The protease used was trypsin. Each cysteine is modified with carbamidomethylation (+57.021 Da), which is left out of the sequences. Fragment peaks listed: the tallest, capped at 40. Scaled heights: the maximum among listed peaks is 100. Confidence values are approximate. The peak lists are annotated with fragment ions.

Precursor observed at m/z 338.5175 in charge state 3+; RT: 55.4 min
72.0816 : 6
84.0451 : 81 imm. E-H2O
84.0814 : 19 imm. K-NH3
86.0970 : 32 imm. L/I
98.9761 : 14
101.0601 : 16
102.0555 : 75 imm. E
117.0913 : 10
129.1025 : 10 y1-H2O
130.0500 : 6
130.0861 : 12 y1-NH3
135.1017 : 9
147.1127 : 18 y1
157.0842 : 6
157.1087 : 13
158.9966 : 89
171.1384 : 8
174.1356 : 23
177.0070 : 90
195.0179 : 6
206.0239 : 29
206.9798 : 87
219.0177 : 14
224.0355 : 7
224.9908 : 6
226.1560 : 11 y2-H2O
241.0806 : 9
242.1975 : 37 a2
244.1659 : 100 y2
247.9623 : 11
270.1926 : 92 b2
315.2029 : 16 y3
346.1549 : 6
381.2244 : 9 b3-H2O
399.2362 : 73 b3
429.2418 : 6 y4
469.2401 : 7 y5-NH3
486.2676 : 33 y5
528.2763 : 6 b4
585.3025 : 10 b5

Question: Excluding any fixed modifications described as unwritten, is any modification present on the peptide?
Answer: None to report.

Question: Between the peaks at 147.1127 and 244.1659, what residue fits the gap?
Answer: The distance between the peaks is 97.0532, which fits the residue mass of proline (P), 97.0528.

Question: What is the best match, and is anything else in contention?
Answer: RIEEGNAPK
Conf.: very high

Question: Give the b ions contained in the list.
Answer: b2, b3, b4 and b5.

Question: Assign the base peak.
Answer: You are looking at y2 at m/z 244.1659, which corresponds to the last 2 residues (PK), charge 1+.

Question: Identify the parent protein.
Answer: 2-nitropropane dioxygenase (C2842_03950, A0A0B2E3F3, Helicobacter pylori), residues 289 to 297 (not unique: other genes encoding it, 15).

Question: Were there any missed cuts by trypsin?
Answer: Missed after R1; count 1.